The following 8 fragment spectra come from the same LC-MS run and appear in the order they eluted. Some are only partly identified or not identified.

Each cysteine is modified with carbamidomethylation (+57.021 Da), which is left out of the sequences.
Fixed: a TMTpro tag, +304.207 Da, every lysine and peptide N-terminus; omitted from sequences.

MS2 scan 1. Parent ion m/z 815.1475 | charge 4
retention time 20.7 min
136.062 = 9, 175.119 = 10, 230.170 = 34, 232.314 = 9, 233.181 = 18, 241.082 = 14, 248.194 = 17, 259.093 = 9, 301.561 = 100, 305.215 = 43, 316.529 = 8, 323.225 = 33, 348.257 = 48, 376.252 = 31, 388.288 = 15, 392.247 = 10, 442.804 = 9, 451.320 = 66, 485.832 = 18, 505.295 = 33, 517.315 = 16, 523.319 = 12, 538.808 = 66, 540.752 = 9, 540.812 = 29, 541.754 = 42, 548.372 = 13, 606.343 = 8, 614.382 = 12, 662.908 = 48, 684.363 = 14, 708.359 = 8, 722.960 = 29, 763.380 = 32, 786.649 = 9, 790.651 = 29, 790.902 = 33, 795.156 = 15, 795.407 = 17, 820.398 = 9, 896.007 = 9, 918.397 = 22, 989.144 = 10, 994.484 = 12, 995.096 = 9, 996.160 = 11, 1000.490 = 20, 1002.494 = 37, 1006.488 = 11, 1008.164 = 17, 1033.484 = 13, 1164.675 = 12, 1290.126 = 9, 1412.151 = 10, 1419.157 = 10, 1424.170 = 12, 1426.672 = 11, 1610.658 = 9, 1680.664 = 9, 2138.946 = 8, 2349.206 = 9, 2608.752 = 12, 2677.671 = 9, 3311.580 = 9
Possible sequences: {"AEEEGGSEEEGSDRS(+79.97)PQESKK": "85%"}
PTMs: phosphorylation on S15
Calculated mass: 3256.5554 Da
Mass error: +1.7 ppm
Taxon: Mus musculus
Peak labels: y1 451.32; y3++ 485.83; y5++ 614.38; y6++ 662.91; b1 376.25; b2 505.30; b4 763.38; b5 820.40; b13 1610.66; b15-H3PO4++ 918.40; a1 348.26; a3 606.34; precursor-H3PO4++++ 790.65; whole tag 305.22; precursor-H3PO4++++ isotope 790.90

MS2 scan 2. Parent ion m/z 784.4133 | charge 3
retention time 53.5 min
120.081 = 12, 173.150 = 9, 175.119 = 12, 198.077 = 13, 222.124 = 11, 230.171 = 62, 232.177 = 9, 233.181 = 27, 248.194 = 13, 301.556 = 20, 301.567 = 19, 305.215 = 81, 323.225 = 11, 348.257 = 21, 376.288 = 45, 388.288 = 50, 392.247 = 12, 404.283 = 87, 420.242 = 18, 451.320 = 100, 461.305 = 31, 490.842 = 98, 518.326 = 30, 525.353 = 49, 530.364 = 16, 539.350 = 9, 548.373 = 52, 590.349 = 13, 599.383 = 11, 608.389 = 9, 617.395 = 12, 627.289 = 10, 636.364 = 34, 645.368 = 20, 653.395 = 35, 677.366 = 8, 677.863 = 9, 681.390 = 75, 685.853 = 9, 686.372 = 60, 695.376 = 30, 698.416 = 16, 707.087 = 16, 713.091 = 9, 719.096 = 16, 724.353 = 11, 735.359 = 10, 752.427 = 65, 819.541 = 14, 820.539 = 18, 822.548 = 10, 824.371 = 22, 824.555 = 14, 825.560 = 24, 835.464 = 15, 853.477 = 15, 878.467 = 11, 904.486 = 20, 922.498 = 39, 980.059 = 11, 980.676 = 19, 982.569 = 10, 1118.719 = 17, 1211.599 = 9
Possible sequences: {"VGGYATS(+79.97)PSS(+79.97)PKK": "90%"}
PTMs: phosphorylation on S7 and phosphorylation on S10
Calculated mass: 2350.2157 Da
Mass error: +1.0 ppm
Taxon: Mus musculus
Peak labels: y1 451.32; y3 980.68; y3++ 490.84; b1 404.28; b2 461.31; b3 518.33; b4 681.39; b5 752.43; b6 853.48; y4-H3PO4++ 525.35; y6-H3PO4++ 617.40; b6-H2O 835.46; b7-H3PO4 922.50; a1 376.29; a4 653.40; int PK 530.36; whole tag 305.22

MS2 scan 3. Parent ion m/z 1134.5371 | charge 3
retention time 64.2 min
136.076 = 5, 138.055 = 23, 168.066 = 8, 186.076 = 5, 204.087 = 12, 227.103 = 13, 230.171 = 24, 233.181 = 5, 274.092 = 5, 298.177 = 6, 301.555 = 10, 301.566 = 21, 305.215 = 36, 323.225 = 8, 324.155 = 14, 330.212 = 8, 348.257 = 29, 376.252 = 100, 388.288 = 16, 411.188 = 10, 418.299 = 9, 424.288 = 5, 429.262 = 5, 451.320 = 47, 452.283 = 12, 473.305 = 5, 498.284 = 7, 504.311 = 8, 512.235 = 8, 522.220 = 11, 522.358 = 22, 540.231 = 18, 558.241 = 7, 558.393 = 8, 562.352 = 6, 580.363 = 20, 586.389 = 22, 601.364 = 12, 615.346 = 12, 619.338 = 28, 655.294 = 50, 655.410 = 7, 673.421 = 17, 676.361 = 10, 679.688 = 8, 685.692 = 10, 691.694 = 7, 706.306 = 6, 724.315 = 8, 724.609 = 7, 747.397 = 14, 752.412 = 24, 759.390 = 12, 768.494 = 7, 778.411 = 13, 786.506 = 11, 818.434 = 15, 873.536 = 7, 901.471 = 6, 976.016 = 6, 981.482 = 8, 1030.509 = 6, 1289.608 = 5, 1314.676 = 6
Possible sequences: {"AQDGAAMEM(+15.99)QPLKS(+79.97)EEGGDGDEK": "50%", "AQDGAAM(+15.99)EMQPLKS(+79.97)EEGGDGDEK": "45%"}
Taxon: Mus musculus
Peak labels (top candidate): y1 451.32; y2 580.36; y4 752.41; y7 981.48; b1 376.25; b2 504.31; b3 619.34; b4 676.36; b5 747.40; b6 818.43; y2-H2O 562.35; y13-H3PO4++ 976.02; b10-CH4SO 1289.61; a1 348.26; whole tag 305.22

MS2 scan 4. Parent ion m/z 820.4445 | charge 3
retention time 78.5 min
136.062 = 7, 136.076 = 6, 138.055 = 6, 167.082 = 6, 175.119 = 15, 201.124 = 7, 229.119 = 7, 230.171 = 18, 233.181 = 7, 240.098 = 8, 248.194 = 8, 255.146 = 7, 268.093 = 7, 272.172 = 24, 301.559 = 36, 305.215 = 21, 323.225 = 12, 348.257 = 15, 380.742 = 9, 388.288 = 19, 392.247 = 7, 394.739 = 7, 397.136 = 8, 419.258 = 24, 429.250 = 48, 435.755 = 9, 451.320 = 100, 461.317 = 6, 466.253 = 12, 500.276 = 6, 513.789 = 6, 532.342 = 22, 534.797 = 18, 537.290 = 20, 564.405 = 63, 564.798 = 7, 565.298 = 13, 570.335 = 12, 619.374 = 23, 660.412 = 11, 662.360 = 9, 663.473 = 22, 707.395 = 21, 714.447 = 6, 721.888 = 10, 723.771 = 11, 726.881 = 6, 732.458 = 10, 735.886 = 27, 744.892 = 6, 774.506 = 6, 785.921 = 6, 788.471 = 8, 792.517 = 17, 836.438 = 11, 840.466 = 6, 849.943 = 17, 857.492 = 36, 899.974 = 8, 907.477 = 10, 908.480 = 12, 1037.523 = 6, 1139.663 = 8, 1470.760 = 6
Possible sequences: {"RQAQS(+79.97)PGGVSSEVEVLK": "99%"}
PTMs: phosphorylation on S5
Calculated mass: 2458.3078 Da
Mass error: +1.6 ppm
Taxon: Mus musculus
Peak labels: y1 451.32; y2 564.41; y3 663.47; y4 792.52; y13++ 836.44; b1 461.32; b3 660.41; b4 788.47; b4++ 394.74; y4-H2O 774.51; b5-H3PO4 857.49; b5-H3PO4++ 429.25; b8-H3PO4++ 534.80; b12-H3PO4 1470.76; b12-H3PO4++ 735.89; b14-H3PO4++ 849.94; int EV-CO 201.12; int EV 229.12; whole tag 305.22

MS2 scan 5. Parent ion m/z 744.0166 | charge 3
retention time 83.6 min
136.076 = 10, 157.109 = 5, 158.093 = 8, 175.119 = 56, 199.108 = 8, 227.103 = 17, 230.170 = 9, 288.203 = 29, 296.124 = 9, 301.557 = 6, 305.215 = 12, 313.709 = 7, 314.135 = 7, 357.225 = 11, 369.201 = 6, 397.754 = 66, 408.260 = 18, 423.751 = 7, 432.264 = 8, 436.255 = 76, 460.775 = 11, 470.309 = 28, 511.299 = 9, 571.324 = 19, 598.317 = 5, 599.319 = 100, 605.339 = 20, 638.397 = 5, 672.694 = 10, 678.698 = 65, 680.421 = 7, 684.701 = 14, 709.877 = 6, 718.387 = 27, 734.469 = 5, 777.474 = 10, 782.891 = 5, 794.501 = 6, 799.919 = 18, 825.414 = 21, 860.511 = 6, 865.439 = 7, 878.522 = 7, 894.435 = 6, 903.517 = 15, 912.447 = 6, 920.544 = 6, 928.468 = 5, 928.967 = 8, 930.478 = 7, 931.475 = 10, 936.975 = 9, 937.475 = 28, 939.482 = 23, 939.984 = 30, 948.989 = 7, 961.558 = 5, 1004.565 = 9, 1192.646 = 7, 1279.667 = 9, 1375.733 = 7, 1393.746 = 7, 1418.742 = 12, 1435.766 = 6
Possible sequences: {"MYPESTTGS(+79.97)PARLS(+79.97)LR": "85%", "MYPESTT(+79.97)GSPARLS(+79.97)LR": "10%", "MYPEST(+79.97)TGSPARLS(+79.97)LR": "5%"}
PTMs: phosphorylation on S9 and phosphorylation on S14
Calculated mass: 2229.0227 Da
Mass error: +2.4 ppm
Taxon: Mus musculus
Peak labels (top candidate): y1 175.12; y2 288.20; b1 436.26; b2 599.32; b4 825.41; b5 912.45; y1-H2O 157.11; y1-NH3 158.09; y3-H3PO4 357.23; y4-H3PO4 470.31; y5-H3PO4++ 313.71; y7-H3PO4 794.50; y7-H3PO4++ 397.75; b5-H2O 894.44; b12-H3PO4++ 782.89; a1 408.26; a2 571.32; int PE-CO 199.11; int PE 227.10; int PES-H2O 296.12; int PES 314.14; Y immonium 136.08; whole tag 305.22

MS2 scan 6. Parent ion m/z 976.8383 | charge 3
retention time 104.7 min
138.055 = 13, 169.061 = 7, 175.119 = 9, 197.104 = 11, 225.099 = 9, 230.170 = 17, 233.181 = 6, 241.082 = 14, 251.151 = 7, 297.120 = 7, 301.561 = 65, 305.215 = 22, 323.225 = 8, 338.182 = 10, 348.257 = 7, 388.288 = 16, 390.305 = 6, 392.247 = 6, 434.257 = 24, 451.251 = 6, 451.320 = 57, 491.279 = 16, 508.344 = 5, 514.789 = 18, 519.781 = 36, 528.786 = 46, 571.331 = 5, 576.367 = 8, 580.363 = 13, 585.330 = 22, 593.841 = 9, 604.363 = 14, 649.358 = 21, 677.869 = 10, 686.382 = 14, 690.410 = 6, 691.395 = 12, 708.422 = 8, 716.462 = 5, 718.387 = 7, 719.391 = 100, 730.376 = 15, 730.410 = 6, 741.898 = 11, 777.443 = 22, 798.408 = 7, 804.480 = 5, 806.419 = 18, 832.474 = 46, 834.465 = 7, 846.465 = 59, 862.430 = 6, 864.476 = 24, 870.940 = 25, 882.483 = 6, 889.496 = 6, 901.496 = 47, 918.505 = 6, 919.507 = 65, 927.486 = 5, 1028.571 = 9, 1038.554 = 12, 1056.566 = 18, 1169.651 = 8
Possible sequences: {"EGLDISHLQGQEELLSS(+79.97)QEK": "90%", "EGLDISHLQGQEELLS(+79.97)SQEK": "10%"}
PTMs: phosphorylation on S17
Calculated mass: 2927.4774 Da
Mass error: +5.3 ppm
Taxon: Mus musculus
Peak labels (top candidate): y1 451.32; y2 580.36; y3 708.42; b1 434.26; b2 491.28; b3 604.36; b4 719.39; b5 832.47; b6 919.51; b7 1056.57; b7++ 528.79; b8 1169.65; b8++ 585.33; b9++ 649.36; b10++ 677.87; b11++ 741.90; b12++ 806.42; b13++ 870.94; b14++ 927.49; y3-H2O 690.41; y3-NH3 691.40; y4-H3PO4 777.44; y5-H3PO4 864.48; b6-H2O 901.50; b7-H2O 1038.55; b7-H2O++ 519.78; b13-NH3++ 862.43; a3 576.37; a5 804.48; a7 1028.57; int SH-CO 197.10; int SH 225.10; int HL 251.15; int ISH 338.18; whole tag 305.22

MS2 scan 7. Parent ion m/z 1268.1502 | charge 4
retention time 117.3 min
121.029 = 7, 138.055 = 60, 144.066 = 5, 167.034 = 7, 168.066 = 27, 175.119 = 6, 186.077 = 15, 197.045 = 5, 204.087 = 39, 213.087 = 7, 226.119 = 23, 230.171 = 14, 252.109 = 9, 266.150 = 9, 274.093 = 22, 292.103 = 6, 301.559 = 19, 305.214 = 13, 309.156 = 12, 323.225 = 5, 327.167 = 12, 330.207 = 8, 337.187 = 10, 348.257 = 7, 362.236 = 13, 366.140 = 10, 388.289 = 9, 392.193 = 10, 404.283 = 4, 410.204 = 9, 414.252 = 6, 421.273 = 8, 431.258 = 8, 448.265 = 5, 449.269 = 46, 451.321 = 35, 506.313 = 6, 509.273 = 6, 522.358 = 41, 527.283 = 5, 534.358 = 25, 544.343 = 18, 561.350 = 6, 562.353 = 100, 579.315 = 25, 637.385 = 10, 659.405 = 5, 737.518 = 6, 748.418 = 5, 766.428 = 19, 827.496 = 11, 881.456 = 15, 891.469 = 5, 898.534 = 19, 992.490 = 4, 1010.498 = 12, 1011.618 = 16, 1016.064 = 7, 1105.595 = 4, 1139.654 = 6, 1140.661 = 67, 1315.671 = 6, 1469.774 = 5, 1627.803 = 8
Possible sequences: {"GSLPPAALEPQTTVIHNPVDGIKES(+79.97)SDSTNTTIEDEDAK": "35%", "GSLPPAALEPQTTVIHNPVDGIKESS(+79.97)DSTNTTIEDEDAK": "30%", "GSLPPAALEPQTTVIHNPVDGIKESSDS(+79.97)TNTTIEDEDAK": "10%", "GSLPPAALEPQTTVIHNPVDGIKESSDSTNT(+79.97)TIEDEDAK": "5%"}
Peak labels (top candidate): y1 451.32; y2 522.36; y3 637.39; y4 766.43; y5 881.46; y6 1010.50; y12 1627.80; b1 362.24; b2 449.27; b3 562.35; b4 659.41; b6 827.50; b7 898.53; b8 1011.62; b9 1140.66; b17++ 1016.06; y4-H2O 748.42; y6-H2O 992.49; y19-H3PO4++ 1315.67; b2-H2O 431.26; b3-H2O 544.34; a2 421.27; a3 534.36; int PQ 226.12; int HN 252.11; int PPA 266.15; int PQT-H2O 309.16; int PQT 327.17; int PPAA 337.19; int PQTTV 527.28; int PPAALE 579.32; whole tag 305.21

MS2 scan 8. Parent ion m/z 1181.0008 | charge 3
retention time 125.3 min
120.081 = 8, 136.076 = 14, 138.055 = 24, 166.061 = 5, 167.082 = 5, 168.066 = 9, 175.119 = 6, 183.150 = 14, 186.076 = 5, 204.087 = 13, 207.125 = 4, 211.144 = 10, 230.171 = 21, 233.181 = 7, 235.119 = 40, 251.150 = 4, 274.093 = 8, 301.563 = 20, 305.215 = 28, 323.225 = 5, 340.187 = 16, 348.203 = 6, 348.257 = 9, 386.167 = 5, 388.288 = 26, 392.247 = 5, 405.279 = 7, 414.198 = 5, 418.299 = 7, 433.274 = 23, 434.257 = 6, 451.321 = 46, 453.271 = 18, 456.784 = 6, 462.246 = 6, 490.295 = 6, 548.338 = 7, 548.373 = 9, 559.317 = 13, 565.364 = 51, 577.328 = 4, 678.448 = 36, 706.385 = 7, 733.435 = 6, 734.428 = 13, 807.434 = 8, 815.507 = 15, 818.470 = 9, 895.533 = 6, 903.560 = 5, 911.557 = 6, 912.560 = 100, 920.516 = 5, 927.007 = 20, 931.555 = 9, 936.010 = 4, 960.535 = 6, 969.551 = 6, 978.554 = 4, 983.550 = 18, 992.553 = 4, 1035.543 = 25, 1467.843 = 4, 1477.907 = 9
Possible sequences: {"QGS(+79.97)FTIDKPSSNIPIELIPHINK": "55%", "QGSFT(+79.97)IDKPSSNIPIELIPHINK": "40%"}
Taxon: Mus musculus
Peak labels (top candidate): y1 451.32; y2 565.36; y3 678.45; y4 815.51; y5 912.56; y5++ 456.78; y10 1477.91; b1 433.27; b2 490.30; y2-NH3 548.34; y5-NH3 895.53; b3-H3PO4 559.32; b4-H3PO4 706.39; b5-H3PO4 807.43; b6-H3PO4 920.52; b7-H3PO4 1035.54; b8-H3PO4 1467.84; b8-H3PO4++ 734.43; b12-H3PO4++ 927.01; b13-H3PO4++ 983.55; a1 405.28; int IP-CO 183.15; int PH-CO 207.13; int IP 211.14; int PH 235.12; int HI 251.15; int PIE 340.19; int IPH 348.20; int PSSN 386.17; int IPIE 453.27; int PHIN 462.25; F immonium 120.08; whole tag 305.22

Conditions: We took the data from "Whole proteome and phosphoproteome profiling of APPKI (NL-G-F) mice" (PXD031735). The sample analysed here came from Mus musculus. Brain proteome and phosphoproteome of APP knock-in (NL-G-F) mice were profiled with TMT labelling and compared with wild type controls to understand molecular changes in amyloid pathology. The sample: material: brain. The peptides come from proteins digested with trypsin. Instrument: Q Exactive HF; fragmentation: HCD.